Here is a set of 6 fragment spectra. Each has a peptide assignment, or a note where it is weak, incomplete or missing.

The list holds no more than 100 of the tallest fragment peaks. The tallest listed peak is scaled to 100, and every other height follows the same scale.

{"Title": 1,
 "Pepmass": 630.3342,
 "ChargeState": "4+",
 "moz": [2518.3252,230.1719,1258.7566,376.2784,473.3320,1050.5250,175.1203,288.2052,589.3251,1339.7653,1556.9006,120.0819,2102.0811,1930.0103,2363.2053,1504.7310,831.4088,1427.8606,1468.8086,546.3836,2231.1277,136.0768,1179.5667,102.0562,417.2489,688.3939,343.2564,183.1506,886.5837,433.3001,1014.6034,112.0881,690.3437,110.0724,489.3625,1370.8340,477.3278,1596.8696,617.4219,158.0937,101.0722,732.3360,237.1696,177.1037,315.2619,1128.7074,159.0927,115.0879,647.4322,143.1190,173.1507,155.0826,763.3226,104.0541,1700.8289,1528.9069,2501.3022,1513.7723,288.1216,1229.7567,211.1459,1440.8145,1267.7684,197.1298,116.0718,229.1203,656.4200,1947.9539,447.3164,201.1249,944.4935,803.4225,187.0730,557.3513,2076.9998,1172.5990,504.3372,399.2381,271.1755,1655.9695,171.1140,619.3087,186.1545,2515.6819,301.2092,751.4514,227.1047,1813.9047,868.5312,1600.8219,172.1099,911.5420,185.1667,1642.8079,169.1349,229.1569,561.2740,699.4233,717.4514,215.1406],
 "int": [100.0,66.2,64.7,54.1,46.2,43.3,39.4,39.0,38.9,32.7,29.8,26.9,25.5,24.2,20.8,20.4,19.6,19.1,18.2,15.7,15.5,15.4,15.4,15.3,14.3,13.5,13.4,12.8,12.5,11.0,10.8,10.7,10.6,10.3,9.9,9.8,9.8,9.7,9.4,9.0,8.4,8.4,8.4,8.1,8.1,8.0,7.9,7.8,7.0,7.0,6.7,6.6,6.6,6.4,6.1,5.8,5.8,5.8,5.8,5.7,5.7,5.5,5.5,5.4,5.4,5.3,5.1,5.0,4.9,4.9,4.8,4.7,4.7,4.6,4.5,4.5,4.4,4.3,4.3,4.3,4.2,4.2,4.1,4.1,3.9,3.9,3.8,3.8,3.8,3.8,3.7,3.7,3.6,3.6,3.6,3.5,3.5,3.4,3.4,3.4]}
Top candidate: no peptide assigned

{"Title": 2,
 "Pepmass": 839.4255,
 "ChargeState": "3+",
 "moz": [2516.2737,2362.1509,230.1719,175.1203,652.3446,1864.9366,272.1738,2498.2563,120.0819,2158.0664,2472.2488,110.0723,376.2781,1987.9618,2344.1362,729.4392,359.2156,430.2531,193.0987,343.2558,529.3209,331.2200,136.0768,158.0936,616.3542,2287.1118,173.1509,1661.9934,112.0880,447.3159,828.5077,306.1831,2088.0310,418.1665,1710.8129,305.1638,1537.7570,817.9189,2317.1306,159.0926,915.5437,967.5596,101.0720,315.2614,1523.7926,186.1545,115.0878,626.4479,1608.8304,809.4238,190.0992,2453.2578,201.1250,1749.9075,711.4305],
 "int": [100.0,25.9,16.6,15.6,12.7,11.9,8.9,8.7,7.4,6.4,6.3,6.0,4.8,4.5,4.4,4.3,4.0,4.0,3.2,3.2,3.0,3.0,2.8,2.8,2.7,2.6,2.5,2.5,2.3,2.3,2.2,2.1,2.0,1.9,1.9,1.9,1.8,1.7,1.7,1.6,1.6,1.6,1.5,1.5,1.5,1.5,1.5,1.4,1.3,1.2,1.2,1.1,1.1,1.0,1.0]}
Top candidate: unassigned

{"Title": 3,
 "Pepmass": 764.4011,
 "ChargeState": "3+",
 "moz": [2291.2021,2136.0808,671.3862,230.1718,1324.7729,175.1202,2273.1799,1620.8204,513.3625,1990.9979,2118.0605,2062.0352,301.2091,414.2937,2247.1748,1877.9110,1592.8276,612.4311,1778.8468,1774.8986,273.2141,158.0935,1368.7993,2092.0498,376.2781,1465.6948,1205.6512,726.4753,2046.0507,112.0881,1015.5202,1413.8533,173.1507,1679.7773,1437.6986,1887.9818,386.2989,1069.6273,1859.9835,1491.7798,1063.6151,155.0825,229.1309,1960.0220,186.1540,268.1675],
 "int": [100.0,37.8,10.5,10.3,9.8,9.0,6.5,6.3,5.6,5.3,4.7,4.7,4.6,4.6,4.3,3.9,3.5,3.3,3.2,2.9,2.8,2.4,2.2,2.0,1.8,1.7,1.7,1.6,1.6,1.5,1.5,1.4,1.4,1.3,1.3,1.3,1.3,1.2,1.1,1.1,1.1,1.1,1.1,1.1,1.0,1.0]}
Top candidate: unassigned

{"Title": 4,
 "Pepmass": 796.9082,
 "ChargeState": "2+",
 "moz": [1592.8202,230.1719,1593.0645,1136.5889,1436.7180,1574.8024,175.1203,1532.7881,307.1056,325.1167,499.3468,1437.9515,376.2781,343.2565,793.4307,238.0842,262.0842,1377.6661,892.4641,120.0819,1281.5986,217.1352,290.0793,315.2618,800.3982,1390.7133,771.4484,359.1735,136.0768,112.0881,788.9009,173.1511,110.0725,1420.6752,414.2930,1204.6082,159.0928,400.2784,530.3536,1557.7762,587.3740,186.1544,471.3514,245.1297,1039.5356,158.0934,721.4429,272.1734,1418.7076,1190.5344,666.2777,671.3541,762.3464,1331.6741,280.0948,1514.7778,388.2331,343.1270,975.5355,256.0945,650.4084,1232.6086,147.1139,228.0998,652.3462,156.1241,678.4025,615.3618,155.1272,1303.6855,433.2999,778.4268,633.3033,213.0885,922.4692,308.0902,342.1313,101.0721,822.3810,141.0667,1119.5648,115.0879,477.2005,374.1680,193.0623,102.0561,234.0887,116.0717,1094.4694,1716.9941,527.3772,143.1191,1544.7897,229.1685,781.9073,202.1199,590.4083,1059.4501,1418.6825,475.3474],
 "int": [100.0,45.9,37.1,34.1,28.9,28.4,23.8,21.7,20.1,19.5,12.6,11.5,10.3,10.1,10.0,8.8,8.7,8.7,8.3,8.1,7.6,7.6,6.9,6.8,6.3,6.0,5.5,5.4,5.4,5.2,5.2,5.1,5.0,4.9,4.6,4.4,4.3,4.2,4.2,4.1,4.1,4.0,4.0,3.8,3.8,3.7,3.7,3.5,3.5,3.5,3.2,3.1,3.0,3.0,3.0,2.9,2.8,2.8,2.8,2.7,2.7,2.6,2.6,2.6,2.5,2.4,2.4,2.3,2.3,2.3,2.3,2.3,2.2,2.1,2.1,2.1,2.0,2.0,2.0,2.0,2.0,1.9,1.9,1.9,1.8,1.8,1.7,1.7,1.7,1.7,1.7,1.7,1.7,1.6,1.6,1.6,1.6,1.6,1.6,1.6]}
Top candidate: [+229.1629]-IALEDEYFVSR, carrying a sodium ion in place of a proton (+21.982 Da) at an undetermined site
How sure: tentative
Peak annotations: {"imm. E": 102.0561, "imm. R-NH3": 112.0881, "imm. F": 120.0819, "imm. Y": 136.0768, "y1-NH3+": 158.0934, "y1+": 175.1203, "cleaved tag": 230.1719, "a1+": 315.2618, "b1+": 343.2565, "b2+": 414.2930, "b3+": 527.3772, "a4+": 650.4084, "y5+": 671.3541, "b4+": 678.4025, "b5+": 793.4307, "y6+": 800.3982, "b6+": 922.4692, "a8+": 1204.6082, "b8+": 1232.6086, "a9+": 1303.6855, "b9+": 1331.6741, "a10+": 1390.7133, "b10+": 1418.7076, "precursor+": 1592.8202}

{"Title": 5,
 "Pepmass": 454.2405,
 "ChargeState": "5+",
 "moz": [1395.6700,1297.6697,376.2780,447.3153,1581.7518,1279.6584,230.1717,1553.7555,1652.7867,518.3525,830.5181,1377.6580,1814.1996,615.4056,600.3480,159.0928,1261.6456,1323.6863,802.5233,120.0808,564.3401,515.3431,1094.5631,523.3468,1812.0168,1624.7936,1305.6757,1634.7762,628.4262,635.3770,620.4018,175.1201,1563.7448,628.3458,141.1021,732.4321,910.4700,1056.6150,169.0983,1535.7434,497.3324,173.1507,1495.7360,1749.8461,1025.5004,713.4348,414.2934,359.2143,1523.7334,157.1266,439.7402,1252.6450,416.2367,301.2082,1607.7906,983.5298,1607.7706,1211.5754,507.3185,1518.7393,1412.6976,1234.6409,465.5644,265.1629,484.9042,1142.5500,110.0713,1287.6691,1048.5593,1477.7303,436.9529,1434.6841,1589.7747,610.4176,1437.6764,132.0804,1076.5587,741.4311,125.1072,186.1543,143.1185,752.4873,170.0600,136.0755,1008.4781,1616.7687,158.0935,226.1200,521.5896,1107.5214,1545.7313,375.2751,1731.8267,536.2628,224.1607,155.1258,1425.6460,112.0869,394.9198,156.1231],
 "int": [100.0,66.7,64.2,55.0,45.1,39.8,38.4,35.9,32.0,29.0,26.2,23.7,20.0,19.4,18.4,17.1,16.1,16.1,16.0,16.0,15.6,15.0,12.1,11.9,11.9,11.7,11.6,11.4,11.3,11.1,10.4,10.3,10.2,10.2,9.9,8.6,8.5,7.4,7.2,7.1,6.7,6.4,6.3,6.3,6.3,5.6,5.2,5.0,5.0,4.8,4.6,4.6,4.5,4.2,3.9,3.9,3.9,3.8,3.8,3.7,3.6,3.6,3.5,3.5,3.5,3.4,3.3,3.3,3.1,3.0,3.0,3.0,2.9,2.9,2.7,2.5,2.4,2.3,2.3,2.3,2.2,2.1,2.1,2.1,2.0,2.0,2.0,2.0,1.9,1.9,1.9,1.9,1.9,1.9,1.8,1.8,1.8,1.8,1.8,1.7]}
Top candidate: [+229.1629]-EGGK[+229.1629]PEWDWAPAAK[+229.1629] with a calcium ion in place of two protons (+37.947 Da) (unlocalised)
How sure: fairly confident
Peak annotations: {"internal AP-CO": 141.1021, "imm. W": 159.0928, "internal AP": 169.0983, "y2++": 224.1607, "cleaved tag": 230.1717, "b1+": 359.2143, "y1+": 376.2780, "b2+": 416.2367, "y2+": 447.3153, "y3+": 518.3525, "y4+": 615.4056, "a4+": 802.5233, "b4+": 830.5181, "y7-NH3+": 1008.4781, "y7+": 1025.5004, "b6+": 1056.6150, "y8+": 1211.5754, "b8-H2O+": 1377.6580, "b8+": 1395.6700, "y10+": 1437.6764, "a9+": 1553.7555, "b9-H2O+": 1563.7448, "b9+": 1581.7518, "a10+": 1624.7936, "b10-H2O+": 1634.7762, "b10+": 1652.7867, "b11-H2O+": 1731.8267, "b11+": 1749.8461}

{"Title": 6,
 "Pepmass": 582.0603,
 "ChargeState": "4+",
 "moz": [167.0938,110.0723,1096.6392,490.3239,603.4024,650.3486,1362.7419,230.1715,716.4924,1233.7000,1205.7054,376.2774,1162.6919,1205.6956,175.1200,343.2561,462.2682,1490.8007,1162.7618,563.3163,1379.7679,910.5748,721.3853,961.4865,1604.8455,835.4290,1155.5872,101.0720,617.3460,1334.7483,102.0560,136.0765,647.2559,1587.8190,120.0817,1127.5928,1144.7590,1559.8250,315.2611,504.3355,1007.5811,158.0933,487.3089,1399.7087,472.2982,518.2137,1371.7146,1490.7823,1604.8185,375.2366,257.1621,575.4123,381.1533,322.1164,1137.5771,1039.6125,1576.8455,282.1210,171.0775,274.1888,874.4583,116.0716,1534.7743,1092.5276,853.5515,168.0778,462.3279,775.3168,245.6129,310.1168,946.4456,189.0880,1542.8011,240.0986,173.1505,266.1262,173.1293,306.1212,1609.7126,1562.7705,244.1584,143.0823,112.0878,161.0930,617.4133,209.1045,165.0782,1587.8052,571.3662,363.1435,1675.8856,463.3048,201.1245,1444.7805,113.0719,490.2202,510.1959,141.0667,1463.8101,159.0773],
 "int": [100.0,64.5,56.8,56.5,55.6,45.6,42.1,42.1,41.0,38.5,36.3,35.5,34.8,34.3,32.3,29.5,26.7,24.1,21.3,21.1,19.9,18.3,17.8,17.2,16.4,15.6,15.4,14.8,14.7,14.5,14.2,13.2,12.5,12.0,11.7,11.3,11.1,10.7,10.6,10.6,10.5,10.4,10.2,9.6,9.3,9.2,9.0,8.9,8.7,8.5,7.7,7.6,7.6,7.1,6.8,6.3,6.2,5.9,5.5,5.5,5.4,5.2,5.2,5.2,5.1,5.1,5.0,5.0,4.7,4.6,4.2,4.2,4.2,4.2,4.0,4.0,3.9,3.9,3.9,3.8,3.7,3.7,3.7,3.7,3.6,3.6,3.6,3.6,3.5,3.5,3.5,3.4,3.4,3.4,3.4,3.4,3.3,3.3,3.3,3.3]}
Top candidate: [+229.1629]-IFILH[+57.0215]ADHEQNASTSTVR
How sure: tentative
Runners-up: [+229.1629]-IFILHADH[+57.0215]EQNASTSTVR, doubtful
Localization is not certain.
Peak annotations for the leading candidate: {"imm. Q": 101.0720, "imm. E": 102.0560, "imm. H": 110.0723, "imm. R-NH3": 112.0878, "imm. F": 120.0817, "internal AS-H2O": 141.0667, "y1-NH3+": 158.0933, "internal AS": 159.0773, "internal ST-CO": 161.0930, "internal ST-H2O": 171.0775, "internal TV-CO": 173.1293, "y1+": 175.1200, "internal ST": 189.0880, "internal TV": 201.1245, "cleaved tag": 230.1715, "y2-NH3+": 257.1621, "internal H[+57.0215]A": 266.1262, "y2+": 274.1888, "a1+": 315.2611, "b1+": 343.2561, "y3+": 375.2366, "internal H[+57.0215]AD": 381.1533, "y4+": 462.2682, "a2+": 462.3279, "b2+": 490.3239, "internal DHEQ": 510.1959, "internal H[+57.0215]ADH": 518.2137, "y5+": 563.3163, "a3+": 575.4123, "b3+": 603.4024, "y6+": 650.3486, "b4+": 716.4924, "y7+": 721.3853, "y8+": 835.4290, "b5+": 910.5748, "y10+": 1092.5276, "b7+": 1096.6392, "a8+": 1205.7054, "b8+": 1233.7000, "a9+": 1334.7483, "b9+": 1362.7419, "b10+": 1490.8007, "a11+": 1576.8455, "b11-NH3+": 1587.8052, "b11+": 1604.8455, "b12+": 1675.8856}

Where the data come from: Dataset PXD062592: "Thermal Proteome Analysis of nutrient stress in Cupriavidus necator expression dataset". organism=Cupriavidus necator H16. Digestion: trypsin. Source instrument: Q Exactive. Fragments with a clear isotope pattern were recalculated as singly charged ions.